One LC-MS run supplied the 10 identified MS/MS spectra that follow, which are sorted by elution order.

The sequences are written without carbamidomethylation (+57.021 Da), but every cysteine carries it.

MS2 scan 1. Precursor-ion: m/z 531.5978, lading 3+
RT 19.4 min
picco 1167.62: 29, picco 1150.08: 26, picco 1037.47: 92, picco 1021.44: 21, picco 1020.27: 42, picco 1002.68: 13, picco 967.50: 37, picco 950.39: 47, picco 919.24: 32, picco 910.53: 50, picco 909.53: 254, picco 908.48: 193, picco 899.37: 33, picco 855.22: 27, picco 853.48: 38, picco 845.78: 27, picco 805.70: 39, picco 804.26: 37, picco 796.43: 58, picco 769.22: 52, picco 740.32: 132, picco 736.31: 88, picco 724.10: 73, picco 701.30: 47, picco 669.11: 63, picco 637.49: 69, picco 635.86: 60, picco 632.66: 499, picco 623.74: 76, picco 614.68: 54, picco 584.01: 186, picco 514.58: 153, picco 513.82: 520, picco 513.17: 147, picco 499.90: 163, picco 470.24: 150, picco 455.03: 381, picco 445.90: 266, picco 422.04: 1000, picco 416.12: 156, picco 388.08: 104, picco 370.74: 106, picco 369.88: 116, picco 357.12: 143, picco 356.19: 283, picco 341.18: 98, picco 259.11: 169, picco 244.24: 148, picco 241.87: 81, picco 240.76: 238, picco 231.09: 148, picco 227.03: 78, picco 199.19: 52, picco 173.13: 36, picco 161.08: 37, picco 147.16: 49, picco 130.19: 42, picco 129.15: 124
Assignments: y1 (147.16), y2 (244.24), y7 (740.32), y9 (908.48), y9^2 (455.03), y10 (1037.47), y11^2 (584.01), y12^2 (632.66), y12^3 (422.04), b2 (259.11), b8 (853.48), y1-H2O (129.15), y2-NH3 (227.03), a2 (231.09), y13^3 or y9-H2O^2 (445.90)
Top candidate: EEAPEEPAAEKPAPK (99%)

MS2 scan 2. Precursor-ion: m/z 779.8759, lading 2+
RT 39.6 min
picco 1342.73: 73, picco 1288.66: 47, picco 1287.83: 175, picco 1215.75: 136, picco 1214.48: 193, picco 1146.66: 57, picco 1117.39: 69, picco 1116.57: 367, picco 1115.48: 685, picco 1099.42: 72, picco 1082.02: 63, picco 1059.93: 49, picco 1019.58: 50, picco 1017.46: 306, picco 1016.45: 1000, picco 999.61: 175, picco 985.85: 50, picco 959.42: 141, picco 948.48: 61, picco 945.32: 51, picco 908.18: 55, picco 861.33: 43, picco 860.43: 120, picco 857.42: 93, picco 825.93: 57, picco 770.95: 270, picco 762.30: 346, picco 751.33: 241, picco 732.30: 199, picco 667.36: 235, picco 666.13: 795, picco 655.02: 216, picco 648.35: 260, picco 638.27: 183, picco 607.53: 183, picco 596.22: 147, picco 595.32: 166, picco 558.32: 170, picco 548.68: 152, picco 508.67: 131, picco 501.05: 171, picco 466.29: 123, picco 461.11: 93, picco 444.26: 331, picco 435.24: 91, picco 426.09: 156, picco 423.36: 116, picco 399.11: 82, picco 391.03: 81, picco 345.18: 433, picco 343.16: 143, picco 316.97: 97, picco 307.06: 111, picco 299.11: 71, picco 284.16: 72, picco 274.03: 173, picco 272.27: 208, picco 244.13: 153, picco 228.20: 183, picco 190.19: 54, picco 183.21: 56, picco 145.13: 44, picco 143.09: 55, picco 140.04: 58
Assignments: y2 (272.27), y3 (435.24), y5 (732.30), y6 (860.43), y7 (959.42), y8 (1016.45), y8^2 (508.67), y9 (1115.48), y9^2 (558.32), y10 (1214.48), y12 (1342.73), b3 (274.03), b4 (345.18), b5 (444.26), b5-H2O (426.09), p-H2O^2 (770.95), y6 isotope (861.33), y8 isotope (1017.46), y9 isotope (1116.57)
Top candidate: TDGAVVGVQCHYPR (99%)

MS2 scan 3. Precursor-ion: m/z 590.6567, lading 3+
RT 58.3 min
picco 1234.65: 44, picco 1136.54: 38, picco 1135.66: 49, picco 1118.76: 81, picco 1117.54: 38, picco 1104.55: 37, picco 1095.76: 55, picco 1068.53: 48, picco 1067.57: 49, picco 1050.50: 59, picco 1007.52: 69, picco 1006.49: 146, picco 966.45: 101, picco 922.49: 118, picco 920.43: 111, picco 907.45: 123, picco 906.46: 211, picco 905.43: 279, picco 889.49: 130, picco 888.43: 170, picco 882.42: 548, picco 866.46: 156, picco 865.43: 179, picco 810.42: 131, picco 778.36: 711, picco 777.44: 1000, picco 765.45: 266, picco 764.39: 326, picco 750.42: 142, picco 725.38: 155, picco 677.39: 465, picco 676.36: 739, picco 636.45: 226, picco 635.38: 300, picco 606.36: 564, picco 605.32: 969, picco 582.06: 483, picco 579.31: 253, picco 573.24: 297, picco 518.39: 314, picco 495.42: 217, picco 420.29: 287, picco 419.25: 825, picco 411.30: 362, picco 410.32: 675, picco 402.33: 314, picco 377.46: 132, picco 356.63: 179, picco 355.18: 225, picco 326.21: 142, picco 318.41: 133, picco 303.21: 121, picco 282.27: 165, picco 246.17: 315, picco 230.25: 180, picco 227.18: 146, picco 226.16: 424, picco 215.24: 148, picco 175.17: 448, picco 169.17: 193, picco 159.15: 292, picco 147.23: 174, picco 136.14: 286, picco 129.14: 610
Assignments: y1 (175.17), y3 (419.25), y4 (518.39), y5 (605.32), y5^2 (303.21), y6 (676.36), y7 (777.44), y8 (905.43), y9 (1006.49), y10 (1135.66), b2 (226.16), b4 (410.32), b6 (635.38), b6^2 (318.41), b7 (764.39), b8 (865.43), b14^2 (725.38), y8-NH3 (888.43), y10-H2O (1117.54), b12-H2O (1234.65), y3 isotope (420.29), y9 isotope (1007.52), y10 isotope (1136.54)
Top candidate: KPALPQETQTASVPFR (99%)

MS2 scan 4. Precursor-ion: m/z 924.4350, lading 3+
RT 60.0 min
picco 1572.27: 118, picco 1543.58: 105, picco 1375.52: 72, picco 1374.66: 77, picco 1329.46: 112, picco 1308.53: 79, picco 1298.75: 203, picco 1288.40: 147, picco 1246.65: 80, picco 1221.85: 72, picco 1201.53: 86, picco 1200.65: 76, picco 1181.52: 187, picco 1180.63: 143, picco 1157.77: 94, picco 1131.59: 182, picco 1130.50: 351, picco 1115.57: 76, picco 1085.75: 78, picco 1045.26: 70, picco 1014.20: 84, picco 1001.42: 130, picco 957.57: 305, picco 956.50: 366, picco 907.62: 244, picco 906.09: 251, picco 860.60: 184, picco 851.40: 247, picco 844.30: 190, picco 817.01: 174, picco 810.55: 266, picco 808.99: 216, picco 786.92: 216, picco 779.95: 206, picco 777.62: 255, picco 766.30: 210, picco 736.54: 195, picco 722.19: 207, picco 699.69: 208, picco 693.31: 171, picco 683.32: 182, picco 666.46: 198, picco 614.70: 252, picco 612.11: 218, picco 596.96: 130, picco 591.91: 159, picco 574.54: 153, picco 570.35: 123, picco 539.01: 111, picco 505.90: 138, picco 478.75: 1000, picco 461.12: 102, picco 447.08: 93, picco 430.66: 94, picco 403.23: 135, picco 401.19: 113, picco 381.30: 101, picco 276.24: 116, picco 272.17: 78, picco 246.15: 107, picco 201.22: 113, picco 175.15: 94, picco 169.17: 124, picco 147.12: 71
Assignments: y1 (147.12), y4 (447.08), y9 (956.50), y9^2 (478.75), y10 (1085.75), y11 (1200.65), y13 (1374.66), y24^2 (1308.53), b9 (1001.42), b10 (1130.50), b12 (1298.75), b13^2 (699.69), b15-H2O^2 (777.62), b16^2 or a8 (844.30), b10 isotope (1131.59), y13 isotope (1375.52)
Top candidate: GVLDDRTDEEPAVSSDEPPVSEAQTK (98%)

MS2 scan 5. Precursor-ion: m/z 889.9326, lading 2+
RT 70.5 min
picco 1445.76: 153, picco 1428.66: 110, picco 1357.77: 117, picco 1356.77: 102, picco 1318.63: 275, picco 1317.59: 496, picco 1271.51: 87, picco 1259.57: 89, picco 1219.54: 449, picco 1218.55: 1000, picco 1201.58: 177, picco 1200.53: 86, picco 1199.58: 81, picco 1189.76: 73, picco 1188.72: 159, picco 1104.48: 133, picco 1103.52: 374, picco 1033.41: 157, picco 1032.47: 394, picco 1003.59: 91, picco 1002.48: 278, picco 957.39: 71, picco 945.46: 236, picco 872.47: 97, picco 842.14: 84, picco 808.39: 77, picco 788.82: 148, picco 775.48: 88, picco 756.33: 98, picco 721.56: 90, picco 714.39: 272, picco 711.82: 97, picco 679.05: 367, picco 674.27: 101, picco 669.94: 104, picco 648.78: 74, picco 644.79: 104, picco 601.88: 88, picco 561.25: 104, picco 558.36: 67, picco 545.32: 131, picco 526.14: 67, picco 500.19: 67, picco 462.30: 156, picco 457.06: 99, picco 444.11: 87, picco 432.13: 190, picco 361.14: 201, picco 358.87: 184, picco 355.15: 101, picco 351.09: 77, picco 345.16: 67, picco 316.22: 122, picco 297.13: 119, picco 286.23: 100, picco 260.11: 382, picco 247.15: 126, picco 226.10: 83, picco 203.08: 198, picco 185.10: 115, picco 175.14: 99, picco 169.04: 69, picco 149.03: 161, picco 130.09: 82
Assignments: y3 (361.14), y4 (432.13), y5 (545.32), y6 (674.27), y7 (775.48), y9 (1002.48), y10 (1103.52), y11 (1218.55), y12 (1317.59), y13 (1445.76), y14^2 (788.82), b2 (203.08), b4 (462.30), b5 (561.25), y11-H2O (1200.53), y11-NH3 (1201.58), y13-NH3 (1428.66), b2-H2O (185.10), b3-H2O (316.22), b4-H2O (444.11), y1 or a2 (175.14), b8-H2O or y8-NH3 (872.47), y9 isotope (1003.59), y10 isotope (1104.48), y11 isotope (1219.54), y12 isotope (1318.63)
Top candidate: TTMQVDTLNTELAGER (99%)

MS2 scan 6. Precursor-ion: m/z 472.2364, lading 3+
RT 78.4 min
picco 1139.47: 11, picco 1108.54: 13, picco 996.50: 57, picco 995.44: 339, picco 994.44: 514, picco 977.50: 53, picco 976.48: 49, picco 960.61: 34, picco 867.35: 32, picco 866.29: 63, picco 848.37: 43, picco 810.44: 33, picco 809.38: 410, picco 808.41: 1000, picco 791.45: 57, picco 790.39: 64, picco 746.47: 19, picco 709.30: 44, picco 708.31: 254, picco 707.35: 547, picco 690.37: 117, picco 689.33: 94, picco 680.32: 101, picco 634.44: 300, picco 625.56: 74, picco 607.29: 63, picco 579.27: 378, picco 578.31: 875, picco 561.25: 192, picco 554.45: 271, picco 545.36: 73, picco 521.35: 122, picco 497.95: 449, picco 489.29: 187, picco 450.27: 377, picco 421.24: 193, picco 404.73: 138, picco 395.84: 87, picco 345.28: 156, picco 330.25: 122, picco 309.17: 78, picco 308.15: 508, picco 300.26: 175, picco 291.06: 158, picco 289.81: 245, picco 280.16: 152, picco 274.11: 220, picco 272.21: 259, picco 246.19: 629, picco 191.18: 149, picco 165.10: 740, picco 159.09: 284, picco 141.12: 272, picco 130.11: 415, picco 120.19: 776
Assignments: y3 (450.27), y4 (521.35), y5 (578.31), y5^2 (289.81), y6 (707.35), y7 (808.41), y7^2 (404.73), y8 (994.44), y8^2 (497.95), y9^2 (554.45), y10^2 (634.44), b2 (308.15), b3 (421.24), b4 (607.29), y1-NH3 (130.11), y5-NH3 (561.25), y6-H2O (689.33), y6-H2O^2 (345.28), y7-H2O (790.39), y7-H2O^2 (395.84), y8-H2O (976.48), y8-NH3 (977.50), y9-H2O^2 (545.36), b2-NH3 (291.06), a2 (280.16), a5 (680.32), y6-NH3 or b5-H2O (690.37), imm(F) (120.19), imm(W) (159.09), y5 isotope (579.27), y7 isotope (809.38), y8 isotope (995.44)
Top candidate: FCIWTEGAFRK (99%)

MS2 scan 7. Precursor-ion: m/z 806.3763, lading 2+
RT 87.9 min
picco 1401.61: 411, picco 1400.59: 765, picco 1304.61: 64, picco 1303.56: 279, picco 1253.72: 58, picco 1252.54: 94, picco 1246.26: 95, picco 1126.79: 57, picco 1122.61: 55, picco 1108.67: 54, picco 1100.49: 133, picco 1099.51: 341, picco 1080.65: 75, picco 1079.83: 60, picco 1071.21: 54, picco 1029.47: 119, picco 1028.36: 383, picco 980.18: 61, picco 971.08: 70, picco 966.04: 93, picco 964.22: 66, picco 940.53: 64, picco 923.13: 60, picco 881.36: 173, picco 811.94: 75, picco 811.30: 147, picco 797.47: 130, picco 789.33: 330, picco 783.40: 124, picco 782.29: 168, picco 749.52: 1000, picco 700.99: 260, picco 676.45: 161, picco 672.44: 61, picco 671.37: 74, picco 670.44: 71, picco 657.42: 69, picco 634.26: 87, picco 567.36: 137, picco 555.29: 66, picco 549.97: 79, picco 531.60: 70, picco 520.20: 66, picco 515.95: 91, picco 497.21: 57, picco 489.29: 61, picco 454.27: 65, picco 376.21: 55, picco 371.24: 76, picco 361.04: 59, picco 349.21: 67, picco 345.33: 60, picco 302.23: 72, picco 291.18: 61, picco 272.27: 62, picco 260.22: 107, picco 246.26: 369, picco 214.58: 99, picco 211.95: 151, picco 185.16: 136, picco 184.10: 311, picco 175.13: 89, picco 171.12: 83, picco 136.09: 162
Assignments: y1 (175.13), y2 (246.26), y3 (361.04), y6 (782.29), y7 (881.36), y8 (1028.36), y9 (1099.51), y11 (1303.56), y12 (1400.59), y12^2 (700.99), y13^2 (749.52), b2 (211.95), b10 (1122.61), b3-H2O (291.18), b4-NH3 (349.21), b6-NH3 (567.36), a2 (184.10), p-H2O^2 (797.47), imm(Y) (136.09), y8 isotope (1029.47), y9 isotope (1100.49), y11 isotope (1304.61), y12 isotope (1401.61)
Top candidate: NPPGFAFVEYEDAR (99%)

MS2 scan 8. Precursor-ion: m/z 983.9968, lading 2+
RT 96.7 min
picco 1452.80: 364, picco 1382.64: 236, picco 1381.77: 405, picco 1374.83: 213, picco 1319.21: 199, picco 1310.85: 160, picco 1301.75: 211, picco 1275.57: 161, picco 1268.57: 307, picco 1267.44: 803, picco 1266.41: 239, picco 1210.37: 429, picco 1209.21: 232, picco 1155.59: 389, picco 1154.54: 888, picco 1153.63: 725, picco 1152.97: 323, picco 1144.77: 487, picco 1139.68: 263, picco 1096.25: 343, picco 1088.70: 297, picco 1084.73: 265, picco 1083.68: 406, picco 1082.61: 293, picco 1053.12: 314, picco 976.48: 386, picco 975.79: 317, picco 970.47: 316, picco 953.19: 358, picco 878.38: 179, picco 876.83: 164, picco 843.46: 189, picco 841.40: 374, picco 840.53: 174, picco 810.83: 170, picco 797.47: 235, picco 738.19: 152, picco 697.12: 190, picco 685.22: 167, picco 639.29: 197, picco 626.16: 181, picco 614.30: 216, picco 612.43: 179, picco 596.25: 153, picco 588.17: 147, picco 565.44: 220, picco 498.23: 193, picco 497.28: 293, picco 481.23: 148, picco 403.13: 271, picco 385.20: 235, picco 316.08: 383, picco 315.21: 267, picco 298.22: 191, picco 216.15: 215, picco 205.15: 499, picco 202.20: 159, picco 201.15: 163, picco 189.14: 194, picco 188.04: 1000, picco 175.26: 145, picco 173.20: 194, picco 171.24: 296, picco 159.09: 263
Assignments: y1 (175.26), y4 (497.28), y5 (626.16), y7 (840.53), y9 (1082.61), y10 (1153.63), b4 (403.13), b4-H2O (385.20), b8-NH3 (797.47), b14-H2O (1452.80)
Top candidate: SEGEIANIALETLEGHQR (90%)

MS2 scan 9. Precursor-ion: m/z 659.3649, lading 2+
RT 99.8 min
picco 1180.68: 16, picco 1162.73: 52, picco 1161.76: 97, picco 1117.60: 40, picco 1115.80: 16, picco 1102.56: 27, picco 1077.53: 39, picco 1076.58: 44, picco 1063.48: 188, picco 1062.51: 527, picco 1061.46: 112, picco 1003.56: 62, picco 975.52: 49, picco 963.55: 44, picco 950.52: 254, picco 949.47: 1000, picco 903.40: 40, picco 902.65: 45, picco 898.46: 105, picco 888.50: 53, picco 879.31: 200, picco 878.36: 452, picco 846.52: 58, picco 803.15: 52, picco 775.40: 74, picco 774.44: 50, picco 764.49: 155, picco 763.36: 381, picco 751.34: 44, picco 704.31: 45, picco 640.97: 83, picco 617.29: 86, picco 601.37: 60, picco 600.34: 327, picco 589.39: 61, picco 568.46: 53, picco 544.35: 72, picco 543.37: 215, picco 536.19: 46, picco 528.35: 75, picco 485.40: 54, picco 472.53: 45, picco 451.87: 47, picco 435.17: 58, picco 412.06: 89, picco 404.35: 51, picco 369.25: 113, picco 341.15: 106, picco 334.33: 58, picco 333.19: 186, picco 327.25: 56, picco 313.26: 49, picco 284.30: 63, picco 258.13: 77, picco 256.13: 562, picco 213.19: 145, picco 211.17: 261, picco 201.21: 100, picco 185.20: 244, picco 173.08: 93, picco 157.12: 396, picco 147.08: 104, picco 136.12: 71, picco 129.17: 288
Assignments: y1 (147.08), y2 (333.19), y4 (543.37), y5 (600.34), y6 (763.36), y7 (878.36), y8 (949.47), y9 (1062.51), y10 (1161.76), b2 (157.12), b3 (256.13), b4 (369.25), b8 (775.40), a4 (341.15), a2 or y1-H2O (129.17), imm(Y) (136.12), y4 isotope (544.35), y5 isotope (601.37), y6 isotope (764.49), y7 isotope (879.31), y8 isotope (950.52), y9 isotope (1063.48), y10 isotope (1162.73)
Top candidate: GVVLADYGPLWK (99%)

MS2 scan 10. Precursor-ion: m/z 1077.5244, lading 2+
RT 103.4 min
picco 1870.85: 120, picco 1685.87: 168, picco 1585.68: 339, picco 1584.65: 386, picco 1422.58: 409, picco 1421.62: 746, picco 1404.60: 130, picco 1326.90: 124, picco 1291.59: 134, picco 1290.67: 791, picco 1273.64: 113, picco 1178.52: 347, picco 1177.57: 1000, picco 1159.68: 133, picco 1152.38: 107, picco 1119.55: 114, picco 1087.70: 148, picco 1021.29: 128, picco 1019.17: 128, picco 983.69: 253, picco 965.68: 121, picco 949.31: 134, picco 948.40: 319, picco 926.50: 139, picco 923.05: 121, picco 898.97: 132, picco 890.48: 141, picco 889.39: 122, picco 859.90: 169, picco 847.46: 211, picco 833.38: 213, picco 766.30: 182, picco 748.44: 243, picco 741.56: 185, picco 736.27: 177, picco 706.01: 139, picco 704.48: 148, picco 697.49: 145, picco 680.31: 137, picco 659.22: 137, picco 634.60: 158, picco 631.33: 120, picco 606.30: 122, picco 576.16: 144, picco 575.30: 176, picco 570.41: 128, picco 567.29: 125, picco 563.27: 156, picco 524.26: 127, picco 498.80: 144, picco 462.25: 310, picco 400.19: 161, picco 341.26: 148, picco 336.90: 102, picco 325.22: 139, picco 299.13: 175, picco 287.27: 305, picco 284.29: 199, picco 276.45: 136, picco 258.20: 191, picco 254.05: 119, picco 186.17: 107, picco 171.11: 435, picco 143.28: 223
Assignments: y3 (462.25), y4 (575.30), y5 (704.48), y6 (833.38), y7 (948.40), y9 (1177.57), y10 (1290.67), y11 (1421.62), y12 (1584.65), y13 (1685.87), y15 (1870.85), b2 (171.11), b3 (284.29), b4 (341.26), b6 (570.41), y2-H2O (258.20), y10-NH3 (1273.64), y11-NH3 (1404.60), b8-NH3 (847.46), y7 isotope (949.31), y9 isotope (1178.52), y10 isotope (1291.59), y11 isotope (1422.58), y12 isotope (1585.68)
Top candidate: AVIGQTYMLTQDEELWEK (99%)

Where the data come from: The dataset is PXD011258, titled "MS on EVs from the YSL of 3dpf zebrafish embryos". Material from Danio rerio was analysed. The sample: material: extracellular vesicles. The proteins were cleaved with trypsin. The measurements used LTQ Orbitrap as the mass spectrometer and HCD for fragmentation. Low-resolution MS/MS; allow 0.5 m/z on fragment masses.